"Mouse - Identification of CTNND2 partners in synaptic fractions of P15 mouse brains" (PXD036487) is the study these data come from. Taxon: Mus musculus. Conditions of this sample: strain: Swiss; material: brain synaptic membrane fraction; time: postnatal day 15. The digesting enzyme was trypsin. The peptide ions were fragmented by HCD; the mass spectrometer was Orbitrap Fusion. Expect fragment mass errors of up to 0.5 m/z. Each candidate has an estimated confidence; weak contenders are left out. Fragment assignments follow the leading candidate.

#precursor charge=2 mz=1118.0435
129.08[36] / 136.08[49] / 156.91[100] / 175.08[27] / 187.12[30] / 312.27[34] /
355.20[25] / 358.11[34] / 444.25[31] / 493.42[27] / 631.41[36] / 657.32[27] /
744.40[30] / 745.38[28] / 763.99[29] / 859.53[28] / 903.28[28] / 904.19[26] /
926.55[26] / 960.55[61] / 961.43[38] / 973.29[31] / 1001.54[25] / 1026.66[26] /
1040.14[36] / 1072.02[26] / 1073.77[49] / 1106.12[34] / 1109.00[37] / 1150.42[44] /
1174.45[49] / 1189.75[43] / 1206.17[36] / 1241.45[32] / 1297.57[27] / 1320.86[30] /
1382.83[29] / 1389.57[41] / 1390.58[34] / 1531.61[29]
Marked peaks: 960.55 y8+ | 1073.77 y9+ | 1174.45 y10+ | 1389.57 y12+ | 961.43 y8+ iso1 | 1109.00 prec-H2O++ | 129.08 y1-H2O+ | 631.41 y5+ | 358.11 b4+ | 1390.58 y12+ iso1 | 744.40 y6+ | 859.53 y7+
Top candidate: AAQSLDEMSQTITDLLNEQK (prob. 90%)
Modified residues: none
Elemental formula: C92H155N25O37S
Calculated mass: 2234.0736 Da
Mass error: -0.5 ppm
Bonds covered: 8 of 19
Protein match: RB1-inducible coiled-coil protein 1 (Rb1cc1, Q9ESK9)
Measured neutral mass: 2234.072 Da